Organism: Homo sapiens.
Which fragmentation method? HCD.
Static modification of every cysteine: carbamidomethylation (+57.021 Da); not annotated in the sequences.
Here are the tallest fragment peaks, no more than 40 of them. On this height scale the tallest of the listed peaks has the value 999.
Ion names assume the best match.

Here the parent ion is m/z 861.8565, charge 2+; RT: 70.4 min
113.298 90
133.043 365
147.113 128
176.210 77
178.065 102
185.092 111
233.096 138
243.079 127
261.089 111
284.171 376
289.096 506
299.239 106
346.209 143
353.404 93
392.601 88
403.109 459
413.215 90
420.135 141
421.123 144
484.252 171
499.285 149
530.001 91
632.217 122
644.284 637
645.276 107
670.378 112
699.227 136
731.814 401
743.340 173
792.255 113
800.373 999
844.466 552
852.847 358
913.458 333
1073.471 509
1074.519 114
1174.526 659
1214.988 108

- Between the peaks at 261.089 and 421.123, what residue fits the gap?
  Peak-to-peak difference 160.034; matches cysteine (C) with carbamidomethylation, residue mass 160.031.

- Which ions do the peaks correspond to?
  [(147.113, "y(1)"), (284.171, "y(2)"), (413.215, "y(3)"), (484.252, "y(4)"), (644.284, "y(5)"), (743.340, "y(6)"), (800.373, "y(7)"), (913.458, "y(8)"), (1073.471, "y(9)"), (1174.526, "y(10)"), (731.814, "y(12)(2+)"), (261.089, "b(2)"), (421.123, "b(3)"), (243.079, "b(2)-H2O"), (403.109, "b(3)-H2O"), (632.217, "b(5)-H2O"), (792.255, "b(6)-H2O"), (233.096, "a(2)"), (852.847, "p-H2O(2+)"), (289.096, "CQ internal"), (420.135, "MCQ internal"), (133.043, "imm C(cam)")]

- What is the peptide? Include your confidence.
  #1 EMCQTCLGVCAEHK	secure

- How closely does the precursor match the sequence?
  Referenced to the computed m/z of 861.8570, the error is -0.5 ppm.